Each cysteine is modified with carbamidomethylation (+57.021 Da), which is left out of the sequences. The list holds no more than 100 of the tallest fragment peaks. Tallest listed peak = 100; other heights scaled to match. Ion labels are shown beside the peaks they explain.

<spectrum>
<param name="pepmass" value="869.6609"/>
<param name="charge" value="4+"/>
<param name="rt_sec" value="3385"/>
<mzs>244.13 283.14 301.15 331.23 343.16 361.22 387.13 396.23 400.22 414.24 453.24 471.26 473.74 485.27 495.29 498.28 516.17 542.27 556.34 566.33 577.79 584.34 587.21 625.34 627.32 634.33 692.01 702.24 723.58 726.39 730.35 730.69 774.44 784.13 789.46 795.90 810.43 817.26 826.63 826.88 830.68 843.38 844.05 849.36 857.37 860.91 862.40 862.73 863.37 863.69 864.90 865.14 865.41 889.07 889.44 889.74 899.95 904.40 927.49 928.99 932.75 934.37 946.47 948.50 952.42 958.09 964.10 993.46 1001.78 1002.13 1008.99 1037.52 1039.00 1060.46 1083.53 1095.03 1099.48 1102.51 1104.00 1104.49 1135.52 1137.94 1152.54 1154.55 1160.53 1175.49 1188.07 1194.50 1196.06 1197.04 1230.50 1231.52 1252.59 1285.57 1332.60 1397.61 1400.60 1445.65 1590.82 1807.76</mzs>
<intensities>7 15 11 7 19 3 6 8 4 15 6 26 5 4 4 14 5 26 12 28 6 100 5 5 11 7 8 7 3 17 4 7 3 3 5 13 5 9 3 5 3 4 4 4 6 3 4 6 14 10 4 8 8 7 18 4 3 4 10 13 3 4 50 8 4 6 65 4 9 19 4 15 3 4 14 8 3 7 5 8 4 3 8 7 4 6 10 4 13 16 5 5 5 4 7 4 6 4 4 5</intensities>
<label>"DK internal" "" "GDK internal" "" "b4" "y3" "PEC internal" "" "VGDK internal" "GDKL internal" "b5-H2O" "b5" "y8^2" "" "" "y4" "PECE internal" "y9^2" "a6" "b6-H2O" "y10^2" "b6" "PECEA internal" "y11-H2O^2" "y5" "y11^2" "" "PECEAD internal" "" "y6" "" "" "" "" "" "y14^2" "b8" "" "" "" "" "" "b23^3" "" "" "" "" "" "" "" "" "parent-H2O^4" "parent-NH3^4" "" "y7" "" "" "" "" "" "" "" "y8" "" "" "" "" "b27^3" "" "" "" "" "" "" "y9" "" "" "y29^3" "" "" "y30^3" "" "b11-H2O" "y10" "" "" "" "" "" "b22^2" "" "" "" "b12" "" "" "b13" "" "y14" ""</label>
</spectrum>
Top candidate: AVGDKLPECEADDGCPK(+43.01)PPEIAHGYVEHSVR (0.80)
Neutral mass: 3474.614 Da

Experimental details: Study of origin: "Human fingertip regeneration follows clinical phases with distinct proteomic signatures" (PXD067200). The sample originates from Homo sapiens. The sample: material: wound fluid; clinical group: fingertip amputation wound; treatment: silicone finger cap. The proteins had been digested by trypsin. Tandem mass spectra were obtained on Q Exactive HF.